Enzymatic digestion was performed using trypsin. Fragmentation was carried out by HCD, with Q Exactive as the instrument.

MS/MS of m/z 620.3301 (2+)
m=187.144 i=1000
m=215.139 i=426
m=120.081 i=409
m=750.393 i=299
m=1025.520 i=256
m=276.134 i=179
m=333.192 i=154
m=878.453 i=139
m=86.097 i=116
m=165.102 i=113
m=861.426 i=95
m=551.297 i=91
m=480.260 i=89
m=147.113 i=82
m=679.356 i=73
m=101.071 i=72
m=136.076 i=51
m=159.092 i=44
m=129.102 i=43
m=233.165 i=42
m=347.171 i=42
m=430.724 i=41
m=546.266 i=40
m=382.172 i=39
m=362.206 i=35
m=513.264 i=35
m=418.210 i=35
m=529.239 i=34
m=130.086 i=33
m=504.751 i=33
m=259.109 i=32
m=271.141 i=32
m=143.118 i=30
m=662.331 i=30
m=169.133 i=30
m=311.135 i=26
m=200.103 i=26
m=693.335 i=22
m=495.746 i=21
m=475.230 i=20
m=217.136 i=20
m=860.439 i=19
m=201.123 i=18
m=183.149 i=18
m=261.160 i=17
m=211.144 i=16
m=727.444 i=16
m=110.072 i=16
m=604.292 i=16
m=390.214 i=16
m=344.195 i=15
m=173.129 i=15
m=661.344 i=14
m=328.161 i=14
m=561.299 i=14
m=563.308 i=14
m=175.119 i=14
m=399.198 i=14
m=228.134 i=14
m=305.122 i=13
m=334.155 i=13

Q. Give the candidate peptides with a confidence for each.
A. TLFQAQAFWK
Est. probability: 99%
Close rivals: none close

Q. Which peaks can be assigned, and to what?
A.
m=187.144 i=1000 a2
m=215.139 i=426 b2
m=120.081 i=409 imm. F
m=750.393 i=299 y6
m=1025.520 i=256 y8
m=276.134 i=179 int(FQ)
m=333.192 i=154 y2
m=878.453 i=139 y7
m=86.097 i=116 imm. L/I
m=165.102 i=113 unassigned
m=861.426 i=95 y7-NH3
m=551.297 i=91 y4
m=480.260 i=89 y3
m=147.113 i=82 y1
m=679.356 i=73 y5
m=101.071 i=72 imm. Q
m=136.076 i=51 unassigned
m=159.092 i=44 imm. W
m=129.102 i=43 y1-H2O
m=233.165 i=42 int(LF-CO)
m=347.171 i=42 int(FQA)
m=430.724 i=41 unassigned
m=546.266 i=40 unassigned
m=382.172 i=39 unassigned
m=362.206 i=35 b3
m=513.264 i=35 y8++
m=418.210 i=35 int(AQAF)
m=529.239 i=34 unassigned
m=130.086 i=33 y1-NH3
m=504.751 i=33 y8-NH3++
m=259.109 i=32 unassigned
m=271.141 i=32 int(AQA)
m=143.118 i=30 unassigned
m=662.331 i=30 y5-NH3
m=169.133 i=30 unassigned
m=311.135 i=26 unassigned
m=200.103 i=26 int(QA)
m=693.335 i=22 unassigned
m=495.746 i=21 unassigned
m=475.230 i=20 int(FQAQ)
m=217.136 i=20 unassigned
m=860.439 i=19 unassigned
m=201.123 i=18 unassigned
m=183.149 i=18 unassigned
m=261.160 i=17 int(LF)
m=211.144 i=16 unassigned
m=727.444 i=16 unassigned
m=110.072 i=16 unassigned
m=604.292 i=16 unassigned
m=390.214 i=16 unassigned
m=344.195 i=15 b3-H2O
m=173.129 i=15 unassigned
m=661.344 i=14 unassigned
m=328.161 i=14 int(QAQ)
m=561.299 i=14 b5
m=563.308 i=14 unassigned
m=175.119 i=14 unassigned
m=399.198 i=14 int(QAQA)
m=228.134 i=14 unassigned
m=305.122 i=13 unassigned
m=334.155 i=13 int(FW)

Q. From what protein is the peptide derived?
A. GTP:AMP phosphotransferase, mitochondrial (Adk3, A0A9P0CI29), residues 92 to 101.